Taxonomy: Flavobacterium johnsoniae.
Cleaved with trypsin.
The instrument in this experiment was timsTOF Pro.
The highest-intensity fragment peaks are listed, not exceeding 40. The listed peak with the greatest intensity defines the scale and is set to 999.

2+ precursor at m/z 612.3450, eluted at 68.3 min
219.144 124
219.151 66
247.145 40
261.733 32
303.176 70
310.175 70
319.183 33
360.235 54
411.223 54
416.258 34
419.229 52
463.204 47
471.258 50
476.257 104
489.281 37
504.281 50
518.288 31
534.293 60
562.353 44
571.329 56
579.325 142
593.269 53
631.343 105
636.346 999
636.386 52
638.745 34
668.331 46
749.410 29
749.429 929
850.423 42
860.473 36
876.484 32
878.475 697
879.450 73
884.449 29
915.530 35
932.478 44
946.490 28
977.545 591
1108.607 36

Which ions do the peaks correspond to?
303.176: y2, 416.258: y3, 579.325: y4, 636.346: y5, 749.429: y6, 878.475: y7, 977.545: y8, 489.281: y8++, 247.145: b2, 860.473: y7-H2O, 219.151: a2

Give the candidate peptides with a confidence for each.
VFVELGYLQR
Probability correct: 0.99

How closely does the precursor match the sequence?
The deviation from the calculated m/z of 612.3428 is +3.6 ppm.